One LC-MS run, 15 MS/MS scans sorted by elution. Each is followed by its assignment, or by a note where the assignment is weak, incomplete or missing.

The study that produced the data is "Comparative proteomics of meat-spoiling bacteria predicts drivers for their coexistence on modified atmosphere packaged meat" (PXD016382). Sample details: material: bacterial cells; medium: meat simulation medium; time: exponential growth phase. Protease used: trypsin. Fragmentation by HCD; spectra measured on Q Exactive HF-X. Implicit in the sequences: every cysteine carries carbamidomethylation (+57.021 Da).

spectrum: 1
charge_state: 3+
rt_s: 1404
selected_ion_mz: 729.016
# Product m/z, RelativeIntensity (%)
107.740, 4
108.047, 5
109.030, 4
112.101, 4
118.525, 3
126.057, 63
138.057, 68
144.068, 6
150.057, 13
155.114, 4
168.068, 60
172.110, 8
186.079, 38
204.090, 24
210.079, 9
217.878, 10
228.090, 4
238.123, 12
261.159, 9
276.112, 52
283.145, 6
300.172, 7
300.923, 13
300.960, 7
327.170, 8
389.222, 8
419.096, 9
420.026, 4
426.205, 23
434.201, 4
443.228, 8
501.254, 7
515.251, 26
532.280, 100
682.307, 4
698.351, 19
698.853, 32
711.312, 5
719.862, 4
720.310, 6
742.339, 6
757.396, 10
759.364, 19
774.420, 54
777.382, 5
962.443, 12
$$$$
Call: unknown

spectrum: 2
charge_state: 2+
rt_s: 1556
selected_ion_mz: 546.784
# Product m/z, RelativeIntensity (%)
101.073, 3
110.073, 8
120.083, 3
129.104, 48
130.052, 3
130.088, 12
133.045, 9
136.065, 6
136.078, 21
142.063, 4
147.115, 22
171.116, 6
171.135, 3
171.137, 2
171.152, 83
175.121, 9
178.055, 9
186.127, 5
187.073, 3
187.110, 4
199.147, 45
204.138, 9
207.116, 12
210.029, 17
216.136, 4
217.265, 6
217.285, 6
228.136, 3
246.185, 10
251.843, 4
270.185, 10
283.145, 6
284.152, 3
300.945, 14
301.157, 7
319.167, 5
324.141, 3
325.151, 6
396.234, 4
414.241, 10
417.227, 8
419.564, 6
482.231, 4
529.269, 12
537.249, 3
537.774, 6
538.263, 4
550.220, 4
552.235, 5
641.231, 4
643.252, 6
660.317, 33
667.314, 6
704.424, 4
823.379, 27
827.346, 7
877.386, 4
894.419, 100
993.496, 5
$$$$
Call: VVAYNENQR
ID confidence: 0.80
Also possible: something unlisted [0.20]
Marked peaks: 894.42 y7; 171.15 a2; 199.15 b2; 660.32 y5; 823.38 y6; 136.08 Imm-Y; 270.19 b3; 175.12 y1; 417.23 y3; 171.12 internal VA; 537.77 prec-H2O²⁺; 993.50 y8; 877.39 y7-NH3; 101.07 Imm-Q

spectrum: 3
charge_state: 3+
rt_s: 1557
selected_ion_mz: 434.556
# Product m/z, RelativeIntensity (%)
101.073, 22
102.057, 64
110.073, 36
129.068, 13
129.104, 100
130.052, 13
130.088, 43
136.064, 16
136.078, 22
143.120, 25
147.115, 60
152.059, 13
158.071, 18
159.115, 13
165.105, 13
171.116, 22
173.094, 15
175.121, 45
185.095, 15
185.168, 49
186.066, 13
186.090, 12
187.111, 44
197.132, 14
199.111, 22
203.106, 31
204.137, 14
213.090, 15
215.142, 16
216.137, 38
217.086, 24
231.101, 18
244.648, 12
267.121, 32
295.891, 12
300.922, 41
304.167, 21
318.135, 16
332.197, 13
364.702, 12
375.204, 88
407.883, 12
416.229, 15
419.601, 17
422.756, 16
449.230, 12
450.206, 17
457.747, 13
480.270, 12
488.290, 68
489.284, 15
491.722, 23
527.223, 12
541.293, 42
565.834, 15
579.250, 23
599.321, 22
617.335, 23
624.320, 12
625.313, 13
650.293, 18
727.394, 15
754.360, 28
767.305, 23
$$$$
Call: none found

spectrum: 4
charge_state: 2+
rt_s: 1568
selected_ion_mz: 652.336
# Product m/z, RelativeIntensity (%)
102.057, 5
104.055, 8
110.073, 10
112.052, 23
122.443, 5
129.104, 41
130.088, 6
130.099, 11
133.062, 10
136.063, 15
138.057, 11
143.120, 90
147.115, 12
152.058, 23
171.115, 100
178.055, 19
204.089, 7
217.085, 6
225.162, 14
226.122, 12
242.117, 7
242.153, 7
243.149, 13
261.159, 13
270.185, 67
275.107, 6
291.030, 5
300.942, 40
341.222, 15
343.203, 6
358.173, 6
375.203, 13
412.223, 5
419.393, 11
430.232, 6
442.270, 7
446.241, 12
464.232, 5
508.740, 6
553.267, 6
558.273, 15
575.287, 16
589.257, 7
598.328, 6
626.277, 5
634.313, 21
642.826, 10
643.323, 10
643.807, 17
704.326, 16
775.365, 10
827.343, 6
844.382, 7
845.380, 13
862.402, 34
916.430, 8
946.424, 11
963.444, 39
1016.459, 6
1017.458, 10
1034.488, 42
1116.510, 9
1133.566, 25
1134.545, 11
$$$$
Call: no peptide assigned

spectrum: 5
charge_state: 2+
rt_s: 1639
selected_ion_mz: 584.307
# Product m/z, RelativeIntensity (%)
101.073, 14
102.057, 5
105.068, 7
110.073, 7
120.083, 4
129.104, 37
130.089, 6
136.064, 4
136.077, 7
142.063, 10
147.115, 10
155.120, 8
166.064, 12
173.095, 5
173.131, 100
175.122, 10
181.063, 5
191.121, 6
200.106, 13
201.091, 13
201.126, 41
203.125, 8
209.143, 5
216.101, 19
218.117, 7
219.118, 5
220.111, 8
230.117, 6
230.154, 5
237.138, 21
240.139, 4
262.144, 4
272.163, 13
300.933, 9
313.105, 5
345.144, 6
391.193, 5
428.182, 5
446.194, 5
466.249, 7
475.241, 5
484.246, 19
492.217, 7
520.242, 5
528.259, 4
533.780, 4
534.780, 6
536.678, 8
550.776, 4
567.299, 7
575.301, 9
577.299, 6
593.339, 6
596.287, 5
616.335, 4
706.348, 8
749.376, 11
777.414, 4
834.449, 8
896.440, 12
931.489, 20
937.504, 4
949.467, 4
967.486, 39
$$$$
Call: TVAFTKEEKD
ID confidence: 0.90
Also possible: none
Mods: none
Matched intensity: 41%
Bonds covered: 6 of 9
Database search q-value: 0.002
Protein match: Xaa-Pro aminopeptidase (CKN69_05465, A0A7Z8G4V0)
Marked peaks: 173.13 a2; 201.13 b2; 967.49 y8; 484.25 y8²⁺; 272.16 b3; 896.44 y7; 749.38 y6; 575.30 prec-H2O²⁺; 475.24 y8-H2O²⁺; 391.19 y3; 102.06 Imm-E; 949.47 y8-H2O; 262.14 y2; 777.41 b7; 533.78 y9²⁺; 120.08 Imm-F

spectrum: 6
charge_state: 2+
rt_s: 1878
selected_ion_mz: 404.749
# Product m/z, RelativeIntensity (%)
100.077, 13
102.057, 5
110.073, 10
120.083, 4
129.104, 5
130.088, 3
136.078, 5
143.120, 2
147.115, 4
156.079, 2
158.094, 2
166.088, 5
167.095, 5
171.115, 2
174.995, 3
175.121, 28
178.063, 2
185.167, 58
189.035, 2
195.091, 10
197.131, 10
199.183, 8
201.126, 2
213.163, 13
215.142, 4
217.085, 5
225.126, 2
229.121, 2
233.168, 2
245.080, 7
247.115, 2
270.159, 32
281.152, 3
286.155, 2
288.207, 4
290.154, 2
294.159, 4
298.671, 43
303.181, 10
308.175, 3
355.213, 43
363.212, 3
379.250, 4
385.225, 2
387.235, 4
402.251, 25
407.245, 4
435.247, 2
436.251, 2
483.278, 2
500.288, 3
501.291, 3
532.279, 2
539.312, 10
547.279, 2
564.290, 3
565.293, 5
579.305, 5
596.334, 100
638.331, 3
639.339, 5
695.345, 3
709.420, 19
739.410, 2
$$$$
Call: not identified

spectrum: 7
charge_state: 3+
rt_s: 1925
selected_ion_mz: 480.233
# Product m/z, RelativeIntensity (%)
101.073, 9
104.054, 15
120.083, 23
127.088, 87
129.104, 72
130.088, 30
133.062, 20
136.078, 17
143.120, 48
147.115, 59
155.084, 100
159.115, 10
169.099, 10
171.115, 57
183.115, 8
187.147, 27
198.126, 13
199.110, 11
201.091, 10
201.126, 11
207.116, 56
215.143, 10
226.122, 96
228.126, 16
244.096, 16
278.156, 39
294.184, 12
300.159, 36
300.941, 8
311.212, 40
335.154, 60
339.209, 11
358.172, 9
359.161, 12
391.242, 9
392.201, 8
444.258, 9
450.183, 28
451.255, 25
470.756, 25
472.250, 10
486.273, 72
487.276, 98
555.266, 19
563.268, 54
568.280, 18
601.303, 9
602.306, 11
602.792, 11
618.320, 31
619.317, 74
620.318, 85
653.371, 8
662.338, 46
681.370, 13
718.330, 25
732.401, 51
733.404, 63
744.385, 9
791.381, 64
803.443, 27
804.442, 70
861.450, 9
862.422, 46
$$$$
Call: SFAQSVHYDEQK
ID confidence: 0.25
Also possible: something unlisted [0.75]
Marked peaks: 147.12 y1; 207.12 a2; 130.09 y1-NH3; 120.08 Imm-F; 136.08 Imm-Y; 602.79 y10²⁺

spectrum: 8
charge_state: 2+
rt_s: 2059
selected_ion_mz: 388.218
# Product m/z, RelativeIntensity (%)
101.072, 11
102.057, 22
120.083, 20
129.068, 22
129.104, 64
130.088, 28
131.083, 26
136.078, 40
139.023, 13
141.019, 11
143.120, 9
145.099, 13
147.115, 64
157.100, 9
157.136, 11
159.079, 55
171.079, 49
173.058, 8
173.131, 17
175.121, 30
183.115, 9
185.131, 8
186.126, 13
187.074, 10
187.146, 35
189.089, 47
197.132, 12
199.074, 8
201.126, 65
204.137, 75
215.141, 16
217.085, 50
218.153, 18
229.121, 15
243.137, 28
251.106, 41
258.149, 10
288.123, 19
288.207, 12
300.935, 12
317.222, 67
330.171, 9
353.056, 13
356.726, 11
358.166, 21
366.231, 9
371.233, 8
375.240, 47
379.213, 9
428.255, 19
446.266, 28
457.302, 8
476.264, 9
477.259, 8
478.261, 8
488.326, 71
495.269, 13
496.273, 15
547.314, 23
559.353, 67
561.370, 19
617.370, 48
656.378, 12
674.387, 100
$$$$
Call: TDLEIGK
ID confidence: 0.90
Also possible: none
Mods: none
Matched intensity: 42%
Bonds covered: 6 of 6
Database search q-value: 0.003
Marked peaks: 674.39 y6; 204.14 y2; 559.35 y5; 317.22 y3; 129.10 y1-H2O; 147.12 y1; 217.09 b2; 189.09 a2; 446.27 y4; 130.09 y1-NH3; 102.06 Imm-E; 358.17 internal DLE; 428.26 y4-H2O; 186.13 y2-H2O; 330.17 b3; 379.21 prec-H2O²⁺; 199.07 b2-H2O

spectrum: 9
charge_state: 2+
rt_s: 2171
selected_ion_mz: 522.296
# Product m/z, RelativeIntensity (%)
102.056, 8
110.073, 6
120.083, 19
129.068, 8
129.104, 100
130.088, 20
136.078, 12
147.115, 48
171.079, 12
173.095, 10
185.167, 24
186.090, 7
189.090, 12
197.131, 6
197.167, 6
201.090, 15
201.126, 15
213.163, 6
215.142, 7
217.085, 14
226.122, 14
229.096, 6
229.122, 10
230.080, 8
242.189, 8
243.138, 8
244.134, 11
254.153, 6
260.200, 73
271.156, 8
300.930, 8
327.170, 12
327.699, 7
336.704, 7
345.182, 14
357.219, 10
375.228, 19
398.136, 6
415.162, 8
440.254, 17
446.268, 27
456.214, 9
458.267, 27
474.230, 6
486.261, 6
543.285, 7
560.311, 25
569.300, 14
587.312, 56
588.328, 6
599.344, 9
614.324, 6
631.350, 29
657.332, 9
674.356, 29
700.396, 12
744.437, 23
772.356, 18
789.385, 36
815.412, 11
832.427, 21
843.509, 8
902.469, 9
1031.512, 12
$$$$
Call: EAVINQELK
ID confidence: 0.90
Also possible: none
Mods: none
Matched intensity: 34%
Bonds covered: 5 of 8
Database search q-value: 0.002
Protein match: histidine kinase (CKN69_07250, A0A5F0MV19)
Marked peaks: 129.10 y1-H2O; 260.20 y2; 147.12 y1; 631.35 y5; 744.44 y6; 130.09 y1-NH3; 201.09 b2; 173.10 a2; 242.19 y2-H2O; 843.51 y7; 102.06 a1; 614.32 y5-NH3

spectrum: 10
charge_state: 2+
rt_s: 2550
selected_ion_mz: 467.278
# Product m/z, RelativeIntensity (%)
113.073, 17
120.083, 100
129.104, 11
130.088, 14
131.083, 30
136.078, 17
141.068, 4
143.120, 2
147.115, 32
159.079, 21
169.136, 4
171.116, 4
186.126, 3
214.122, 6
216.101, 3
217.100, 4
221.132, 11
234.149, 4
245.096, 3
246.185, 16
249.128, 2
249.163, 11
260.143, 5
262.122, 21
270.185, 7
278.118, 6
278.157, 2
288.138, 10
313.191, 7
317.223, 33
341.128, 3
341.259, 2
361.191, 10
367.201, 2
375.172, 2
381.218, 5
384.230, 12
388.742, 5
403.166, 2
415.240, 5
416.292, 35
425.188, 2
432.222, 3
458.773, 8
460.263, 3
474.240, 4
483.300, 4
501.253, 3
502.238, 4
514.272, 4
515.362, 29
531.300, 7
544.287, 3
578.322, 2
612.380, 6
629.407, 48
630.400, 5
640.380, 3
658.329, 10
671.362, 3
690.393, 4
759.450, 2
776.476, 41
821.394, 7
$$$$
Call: no peptide assigned

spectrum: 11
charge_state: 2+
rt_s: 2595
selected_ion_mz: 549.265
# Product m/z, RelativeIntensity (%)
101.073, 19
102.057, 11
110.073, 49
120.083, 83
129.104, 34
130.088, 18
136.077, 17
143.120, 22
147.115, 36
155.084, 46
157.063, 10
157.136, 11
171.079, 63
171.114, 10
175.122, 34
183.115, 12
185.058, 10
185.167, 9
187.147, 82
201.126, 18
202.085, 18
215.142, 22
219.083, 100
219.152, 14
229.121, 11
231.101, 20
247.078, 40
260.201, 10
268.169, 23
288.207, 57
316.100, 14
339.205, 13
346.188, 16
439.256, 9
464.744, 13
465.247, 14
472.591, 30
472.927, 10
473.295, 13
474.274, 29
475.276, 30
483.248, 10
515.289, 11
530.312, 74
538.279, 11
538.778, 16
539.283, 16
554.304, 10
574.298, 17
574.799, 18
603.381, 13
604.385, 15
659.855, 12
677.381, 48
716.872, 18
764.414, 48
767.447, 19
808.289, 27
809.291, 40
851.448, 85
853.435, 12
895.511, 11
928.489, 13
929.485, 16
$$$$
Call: DMSSFGGQLR
ID confidence: 0.95
Also possible: none
Mods: none
Matched intensity: 36%
Bonds covered: 6 of 9
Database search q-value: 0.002
Protein match: Bax inhibitor-1/YccA family protein (MX635_09905, A0AAW8RAB8)
Marked peaks: 219.08 a2; 851.45 y8; 120.08 Imm-F; 530.31 y5; 288.21 y2; 764.41 y7; 677.38 y6; 247.08 b2; 175.12 y1; 101.07 Imm-Q; 316.10 b3-H2O

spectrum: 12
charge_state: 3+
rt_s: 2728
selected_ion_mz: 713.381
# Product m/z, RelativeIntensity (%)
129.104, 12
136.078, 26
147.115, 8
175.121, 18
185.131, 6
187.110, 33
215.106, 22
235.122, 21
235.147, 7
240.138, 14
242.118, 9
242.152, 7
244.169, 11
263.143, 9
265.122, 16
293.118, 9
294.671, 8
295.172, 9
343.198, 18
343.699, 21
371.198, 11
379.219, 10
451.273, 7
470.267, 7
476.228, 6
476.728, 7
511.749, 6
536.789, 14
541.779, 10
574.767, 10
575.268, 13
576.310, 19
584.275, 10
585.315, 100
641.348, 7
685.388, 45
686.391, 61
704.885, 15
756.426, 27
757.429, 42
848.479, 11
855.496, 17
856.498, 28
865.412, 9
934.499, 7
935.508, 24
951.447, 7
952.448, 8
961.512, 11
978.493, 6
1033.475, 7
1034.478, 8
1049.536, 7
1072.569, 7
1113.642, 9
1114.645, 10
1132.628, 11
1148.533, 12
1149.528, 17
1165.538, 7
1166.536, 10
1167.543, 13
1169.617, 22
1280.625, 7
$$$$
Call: none found

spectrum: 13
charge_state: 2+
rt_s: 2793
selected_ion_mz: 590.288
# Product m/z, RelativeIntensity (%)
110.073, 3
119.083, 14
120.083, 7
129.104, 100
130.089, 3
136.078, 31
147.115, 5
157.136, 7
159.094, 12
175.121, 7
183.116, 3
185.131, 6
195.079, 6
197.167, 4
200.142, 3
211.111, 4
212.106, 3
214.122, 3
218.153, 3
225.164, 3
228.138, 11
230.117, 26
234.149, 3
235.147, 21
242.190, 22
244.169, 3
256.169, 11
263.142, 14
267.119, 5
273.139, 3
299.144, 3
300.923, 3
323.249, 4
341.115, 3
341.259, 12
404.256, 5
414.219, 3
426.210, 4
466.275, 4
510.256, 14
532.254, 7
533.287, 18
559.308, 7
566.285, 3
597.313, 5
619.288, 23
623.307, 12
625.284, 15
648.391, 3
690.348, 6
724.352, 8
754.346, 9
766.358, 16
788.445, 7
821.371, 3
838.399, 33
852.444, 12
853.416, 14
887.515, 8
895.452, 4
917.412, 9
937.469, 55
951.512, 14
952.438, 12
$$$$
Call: LNWFSGGNER
ID confidence: 0.90
Also possible: none
Mods: none
Matched intensity: 15%
Bonds covered: 5 of 9
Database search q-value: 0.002
Marked peaks: 619.29 y6; 766.36 y7; 159.09 Imm-W; 952.44 y8; 228.14 b2; 532.25 y5; 120.08 Imm-F; 175.12 y1; 211.11 b2-NH3; 200.14 a2; 414.22 b3
Apparently also in the isolation window: LKVNVDMFGR (2+, m/z 589.83): 242.19 b2; 341.26 b3; 510.26 y4; 625.28 y5; 724.35 y6; 838.40 y7; 937.47 y8

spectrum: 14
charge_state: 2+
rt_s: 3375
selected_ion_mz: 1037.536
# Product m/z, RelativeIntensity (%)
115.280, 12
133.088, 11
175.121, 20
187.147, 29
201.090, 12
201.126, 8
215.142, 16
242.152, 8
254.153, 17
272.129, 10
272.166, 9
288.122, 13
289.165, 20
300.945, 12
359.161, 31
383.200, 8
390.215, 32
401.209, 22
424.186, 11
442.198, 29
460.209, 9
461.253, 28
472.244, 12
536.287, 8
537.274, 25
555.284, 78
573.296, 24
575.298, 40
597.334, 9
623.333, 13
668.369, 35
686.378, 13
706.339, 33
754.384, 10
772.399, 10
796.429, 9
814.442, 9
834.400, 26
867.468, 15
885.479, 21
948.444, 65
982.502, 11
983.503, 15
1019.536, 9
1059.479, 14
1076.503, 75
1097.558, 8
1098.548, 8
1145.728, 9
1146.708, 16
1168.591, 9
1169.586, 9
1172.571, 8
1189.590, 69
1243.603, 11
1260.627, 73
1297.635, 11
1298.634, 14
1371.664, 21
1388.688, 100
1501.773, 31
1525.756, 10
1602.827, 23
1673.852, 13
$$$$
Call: ISAEATIQALQNQMNATNR
ID confidence: 0.98
Also possible: none
Mods: none
Matched intensity: 79%
Bonds covered: 17 of 18
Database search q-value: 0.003
Protein match: Na+/H+ antiporter (CKN69_12475, A0A2R8A1H5)
Marked peaks: 1388.69 y12; 555.28 b6-H2O; 1076.50 y9; 1260.63 y11; 1189.59 y10; 948.44 y8; 575.30 y5; 668.37 b7-H2O; 706.34 y6; 390.22 y3; 1501.77 y13; 359.16 internal SAEA; 187.15 internal TI-CO; 461.25 y4; 834.40 y7; 573.30 b6; 1602.83 y14; 401.21 b4; 1371.66 y12-NH3; 885.48 b9; 175.12 y1; 289.17 y2; 254.15 b3-H2O; 215.14 internal TI; 867.47 b9-H2O; 1059.48 y9-NH3; 288.12 internal SAE; 686.38 b7; 1673.85 y15; 201.09 internal AE; 472.24 b5; 1243.60 y11-NH3; 272.13 internal AEA; 814.44 b8; 272.17 b3; 796.43 b8-H2O; 1172.57 y10-NH3; 242.15 internal IQ; 383.20 b4-H2O; 201.13 b2

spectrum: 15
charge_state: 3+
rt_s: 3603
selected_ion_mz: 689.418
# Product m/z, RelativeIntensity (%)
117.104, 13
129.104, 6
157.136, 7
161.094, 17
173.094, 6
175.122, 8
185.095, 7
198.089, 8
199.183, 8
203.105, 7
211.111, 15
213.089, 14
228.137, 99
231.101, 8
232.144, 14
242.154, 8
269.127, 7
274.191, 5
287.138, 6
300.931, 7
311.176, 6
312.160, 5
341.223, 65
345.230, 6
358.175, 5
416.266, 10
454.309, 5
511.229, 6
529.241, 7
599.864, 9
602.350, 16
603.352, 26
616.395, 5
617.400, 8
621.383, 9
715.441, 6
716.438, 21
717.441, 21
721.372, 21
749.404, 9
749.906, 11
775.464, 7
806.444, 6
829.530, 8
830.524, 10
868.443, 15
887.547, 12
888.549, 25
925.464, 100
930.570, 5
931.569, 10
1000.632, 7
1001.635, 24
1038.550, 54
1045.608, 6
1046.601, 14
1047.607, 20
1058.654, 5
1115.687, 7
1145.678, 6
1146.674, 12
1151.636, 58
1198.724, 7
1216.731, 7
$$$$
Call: no reliable match